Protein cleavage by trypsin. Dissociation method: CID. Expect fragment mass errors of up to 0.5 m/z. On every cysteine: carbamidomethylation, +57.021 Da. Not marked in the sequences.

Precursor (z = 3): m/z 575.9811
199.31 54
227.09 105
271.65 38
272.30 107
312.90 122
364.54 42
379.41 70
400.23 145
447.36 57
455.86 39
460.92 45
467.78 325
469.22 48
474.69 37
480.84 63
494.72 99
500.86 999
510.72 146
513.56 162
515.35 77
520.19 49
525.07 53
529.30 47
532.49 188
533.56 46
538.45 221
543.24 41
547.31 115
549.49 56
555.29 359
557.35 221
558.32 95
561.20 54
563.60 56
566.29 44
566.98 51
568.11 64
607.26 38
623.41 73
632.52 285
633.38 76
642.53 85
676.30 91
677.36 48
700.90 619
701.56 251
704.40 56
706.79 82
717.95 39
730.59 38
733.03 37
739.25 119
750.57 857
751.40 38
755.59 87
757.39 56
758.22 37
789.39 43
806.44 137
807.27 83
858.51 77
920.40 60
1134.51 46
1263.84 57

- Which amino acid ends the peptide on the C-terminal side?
  R, that is, arginine.

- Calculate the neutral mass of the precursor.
  A neutral mass of 1724.921 Da follows from (m/z − 1.00728) × 3.

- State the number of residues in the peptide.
  Peptide length = 14 residues.

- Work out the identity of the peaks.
  272.30 [y2], 400.23 [y3], 513.56 [y4], 642.53 [y5], 757.39 [y6], 920.40 [y7], 460.92 [y7^2+], 510.72 [y8^2+], 1134.51 [y9], 568.11 [y9^2+], 1263.84 [y10], 632.52 [y10^2+], 700.90 [y11^2+], 467.78 [y11^3+], 750.57 [y12^2+], 500.86 [y12^3+], 538.45 [y13^3+], 227.09 [b2], 806.44 [b7], 607.26 [b10^2+], 532.49 [y13-H2O^3+], 199.31 [a2]

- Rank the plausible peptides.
  LLVHEDVYDELKPR (confident)

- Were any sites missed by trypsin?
  No site was missed.

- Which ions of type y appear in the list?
  y2, y3, y4, y5, y6, y7, y8, y9, y10, y11, y12 and y13.

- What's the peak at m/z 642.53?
  It is y5 at m/z 642.53: the last 5 residues (ELKPR), charge 1+.

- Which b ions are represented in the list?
  b2, b7 and b10.